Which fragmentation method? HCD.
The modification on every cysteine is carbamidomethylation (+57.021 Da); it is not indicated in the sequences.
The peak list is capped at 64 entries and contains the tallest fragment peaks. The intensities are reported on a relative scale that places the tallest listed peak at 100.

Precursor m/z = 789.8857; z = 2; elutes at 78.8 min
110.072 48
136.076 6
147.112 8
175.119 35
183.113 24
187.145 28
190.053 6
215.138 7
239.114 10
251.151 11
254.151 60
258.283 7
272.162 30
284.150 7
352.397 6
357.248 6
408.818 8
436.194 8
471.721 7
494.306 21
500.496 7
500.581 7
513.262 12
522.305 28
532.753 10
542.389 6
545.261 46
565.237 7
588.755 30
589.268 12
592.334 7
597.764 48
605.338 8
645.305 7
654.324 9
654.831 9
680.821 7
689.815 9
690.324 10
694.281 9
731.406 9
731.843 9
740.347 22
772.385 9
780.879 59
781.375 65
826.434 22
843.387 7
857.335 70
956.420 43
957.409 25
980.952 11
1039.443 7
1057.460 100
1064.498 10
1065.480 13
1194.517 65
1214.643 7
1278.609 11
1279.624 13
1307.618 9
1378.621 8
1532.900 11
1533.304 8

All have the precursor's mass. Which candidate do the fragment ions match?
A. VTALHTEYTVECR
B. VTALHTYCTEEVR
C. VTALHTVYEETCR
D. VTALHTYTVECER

Answer: C

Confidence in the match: firm
Identified fragments: 1057.460 [y8] | 857.335 [y6] | 1194.517 [y9] | 781.375 [prec-17(2+)] | 254.151 [b3-18] | 780.879 [prec-18(2+)] | 597.764 [y9(2+)] | 110.072 [H immonium] | 956.420 [y7] | 175.119 [y1] | 588.755 [y9-18(2+)] | 272.162 [b3] | 522.305 [b5] | 183.113 [b2-18] | 740.347 [y12(2+)] | 494.306 [a5] | 251.151 [internal LH] | 239.114 [internal HT] | 694.281 [y5] | 1307.618 [y10] | 731.843 [y12-17(2+)] | 689.815 [y11(2+)] | 605.338 [b6-18] | 1378.621 [y11] | 436.194 [y3] | 565.237 [y4] | 1039.443 [y8-18] | 680.821 [y11-18(2+)] | 645.305 [y10-18(2+)] | 136.076 [Y immonium]